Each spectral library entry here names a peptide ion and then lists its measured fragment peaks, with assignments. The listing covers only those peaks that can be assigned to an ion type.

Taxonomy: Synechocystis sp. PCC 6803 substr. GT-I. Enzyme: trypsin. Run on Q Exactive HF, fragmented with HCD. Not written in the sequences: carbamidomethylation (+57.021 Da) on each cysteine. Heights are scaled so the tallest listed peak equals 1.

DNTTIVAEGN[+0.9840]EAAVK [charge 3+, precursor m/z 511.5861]
mz:129.102 ab:0.29 "y1-H2O"
mz:130.086 ab:0.11 "y1-NH3"
mz:143.118 ab:0.11 "internal VA-CO"
mz:147.113 ab:0.29 "y1"
mz:171.113 ab:0.19 "internal VA"
mz:173.092 ab:0.24 "internal AE-CO"
mz:187.144 ab:0.07 "internal TI-CO"
mz:197.128 ab:0.06 "internal TI-H2O"
mz:201.087 ab:0.32 "internal AE"
mz:215.139 ab:0.07 "internal TI"
mz:230.077 ab:0.21 "b2"
mz:246.181 ab:0.22 "y2"
mz:313.114 ab:0.07 "b3-H2O"
mz:316.665 ab:0.06 "y6 2+"
mz:317.219 ab:0.23 "y3"
mz:331.124 ab:0.08 "b3"
mz:388.255 ab:0.34 "y4"
mz:414.162 ab:0.45 "b4-H2O"
mz:432.174 ab:0.12 "b4"
mz:517.299 ab:0.27 "y5"
mz:527.247 ab:0.36 "b5-H2O"
mz:545.256 ab:0.11 "b5"
mz:626.313 ab:0.09 "b6-H2O"
mz:627.300 ab:0.10 "b6-NH3"
mz:632.323 ab:0.23 "y6"
mz:689.347 ab:1.00 "y7"
mz:698.338 ab:0.07 "b7-NH3"
mz:800.378 ab:0.17 "y8-H2O"
mz:818.390 ab:0.32 "y8"
mz:889.427 ab:0.40 "y9"
mz:988.495 ab:0.08 "y10"
Reliability: very strong

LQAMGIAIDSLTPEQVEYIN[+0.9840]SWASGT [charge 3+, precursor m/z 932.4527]
mz:199.108 ab:0.13 "internal TP"
mz:225.123 ab:0.09 "b2-NH3"
mz:227.103 ab:0.34 "internal PE"
mz:229.118 ab:0.10 "internal ID"
mz:242.150 ab:0.43 "b2"
mz:246.108 ab:1.00 "y3-H2O"
mz:258.124 ab:0.12 "internal WA"
mz:264.119 ab:0.16 "y3"
mz:300.155 ab:0.10 "internal AID"
mz:313.187 ab:0.39 "b3"
mz:317.145 ab:0.25 "y4-H2O"
mz:335.156 ab:0.12 "y4"
mz:345.156 ab:0.10 "internal SWA"
mz:355.161 ab:0.86 "internal PEQ"
mz:371.136 ab:0.17 "internal N[+0.9840]SW-H2O"
mz:373.191 ab:0.12 "internal AMGI"
mz:389.145 ab:0.13 "internal N[+0.9840]SW"
mz:444.228 ab:0.17 "b4"
mz:454.230 ab:0.35 "internal PEQV"
mz:460.183 ab:0.20 "internal N[+0.9840]SWA"
mz:484.222 ab:0.15 "b5-NH3"
mz:501.248 ab:0.14 "b5"
mz:503.224 ab:0.14 "y5-H2O"
mz:521.236 ab:0.16 "y5"
mz:583.271 ab:0.45 "internal PEQVE"
mz:586.338 ab:0.12 "a6"
mz:614.333 ab:0.34 "b6"
mz:685.371 ab:0.38 "b7"
mz:705.284 ab:0.29 "y7-H2O"
mz:723.293 ab:0.12 "y7"
mz:746.336 ab:0.38 "internal PEQVEY"
mz:798.455 ab:0.27 "b8"
mz:818.368 ab:0.15 "y8-H2O"
mz:836.378 ab:0.21 "y8"
mz:913.483 ab:0.15 "b9"
mz:981.434 ab:0.12 "y9-H2O"
mz:982.512 ab:0.17 "b10-H2O"
mz:999.446 ab:0.16 "y9"
mz:1095.588 ab:0.09 "b11-H2O"
mz:1113.604 ab:0.11 "b11"
mz:1196.636 ab:0.20 "b12-H2O"
mz:1214.647 ab:0.34 "b12"
mz:1581.706 ab:0.09 "y14"
Reliability: very strong

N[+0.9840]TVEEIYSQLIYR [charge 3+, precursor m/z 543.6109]
mz:136.076 ab:1.00 "imm(Y)"
mz:175.119 ab:0.25 "y1"
mz:189.087 ab:0.06 "a2"
mz:198.087 ab:0.03 "internal SQ-H2O"
mz:201.123 ab:0.03 "internal TV"
mz:216.098 ab:0.11 "internal SQ"
mz:217.082 ab:0.14 "b2"
mz:229.118 ab:0.13 "internal VE"
mz:259.093 ab:0.12 "internal EE"
mz:298.141 ab:0.06 "b3-H2O"
mz:321.157 ab:0.10 "y2-NH3"
mz:338.182 ab:0.28 "y2"
mz:358.161 ab:0.12 "internal VEE"
mz:372.178 ab:0.03 "internal EEI"
mz:427.182 ab:0.06 "b4-H2O"
mz:445.194 ab:0.11 "b4"
mz:451.267 ab:0.67 "y3"
mz:471.244 ab:0.04 "internal VEEI"
mz:556.226 ab:0.12 "b5-H2O"
mz:564.350 ab:0.73 "y4"
mz:574.236 ab:0.30 "b5"
mz:669.309 ab:0.13 "b6-H2O"
mz:675.382 ab:0.16 "y5-NH3"
mz:687.323 ab:0.22 "b6"
mz:692.408 ab:0.23 "y5"
mz:761.430 ab:0.04 "y6-H2O"
mz:762.417 ab:0.11 "y6-NH3"
mz:779.440 ab:0.43 "y6"
mz:942.504 ab:0.17 "y7"
Reliability: very strong

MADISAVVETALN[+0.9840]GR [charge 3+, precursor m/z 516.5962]
mz:143.118 ab:0.16 "internal AV-CO"
mz:145.097 ab:0.08 "internal TA-CO"
mz:171.113 ab:0.10 "internal AV"
mz:173.092 ab:0.09 "internal TA"
mz:175.090 ab:0.24 "a2"
mz:175.119 ab:0.10 "y1"
mz:201.124 ab:0.21 "internal IS"
mz:203.085 ab:0.16 "b2"
mz:229.119 ab:0.24 "internal DI"
mz:232.141 ab:1.00 "y2"
mz:258.145 ab:0.12 "internal SAV"
mz:318.112 ab:0.28 "b3"
mz:330.141 ab:0.08 "y3-NH3"
mz:347.167 ab:0.71 "y3"
mz:387.187 ab:0.06 "internal ADIS"
mz:403.201 ab:0.12 "a4"
mz:421.723 ab:0.03 "y8-H2O 2+"
mz:431.195 ab:0.03 "b4"
mz:460.252 ab:0.73 "y4"
mz:518.229 ab:0.07 "b5"
mz:531.289 ab:0.38 "y5"
mz:561.269 ab:0.03 "a6"
mz:571.255 ab:0.17 "b6-H2O"
mz:589.265 ab:0.23 "b6"
mz:614.330 ab:0.06 "y6-H2O"
mz:632.336 ab:0.70 "y6"
mz:660.339 ab:0.06 "a7"
mz:670.323 ab:0.08 "b7-H2O"
mz:688.334 ab:0.30 "b7"
mz:743.370 ab:0.24 "y7-H2O"
mz:761.380 ab:0.49 "y7"
mz:787.402 ab:0.07 "b8"
mz:842.439 ab:0.19 "y8-H2O"
mz:860.450 ab:0.17 "y8"
Reliability: very strong

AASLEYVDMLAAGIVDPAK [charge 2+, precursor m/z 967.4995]
mz:136.076 ab:0.10 "imm(Y)"
mz:143.082 ab:0.07 "b2"
mz:147.113 ab:0.10 "y1"
mz:171.113 ab:0.06 "internal GI"
mz:201.123 ab:0.13 "y2-NH3"
mz:212.103 ab:0.23 "b3-H2O"
mz:215.140 ab:0.06 "internal LE-CO"
mz:218.150 ab:0.07 "y2"
mz:230.114 ab:0.30 "b3"
mz:235.144 ab:0.09 "internal YV-CO"
mz:243.134 ab:0.12 "internal LE"
mz:263.139 ab:0.12 "internal YV"
mz:293.113 ab:0.06 "internal EY"
mz:297.192 ab:0.13 "y3-H2O"
mz:315.203 ab:1.00 "y3"
mz:325.187 ab:0.20 "b4-H2O"
mz:330.166 ab:0.11 "internal SLE"
mz:343.198 ab:0.07 "b4"
mz:378.166 ab:0.36 "internal YVD"
mz:383.192 ab:0.11 "internal VDPA"
mz:385.210 ab:0.06 "internal GIVD"
mz:401.203 ab:0.11 "internal ASLE"
mz:430.230 ab:0.36 "y4"
mz:431.195 ab:0.07 "internal DMLA"
mz:444.245 ab:0.08 "a5"
mz:454.231 ab:0.11 "b5-H2O"
mz:472.242 ab:0.17 "b5"
mz:529.299 ab:0.24 "y5"
mz:617.293 ab:0.12 "b6-H2O"
mz:635.304 ab:0.13 "b6"
mz:642.383 ab:0.08 "y6"
mz:699.404 ab:0.45 "y7"
mz:770.441 ab:0.44 "y8"
mz:841.479 ab:0.66 "y9"
mz:849.399 ab:0.07 "b8"
mz:954.563 ab:0.35 "y10"
mz:1085.602 ab:0.29 "y11"
mz:1200.632 ab:0.88 "y12"
mz:1299.699 ab:0.54 "y13"
mz:1462.760 ab:0.52 "y14"
mz:1591.807 ab:0.20 "y15"
Reliability: very strong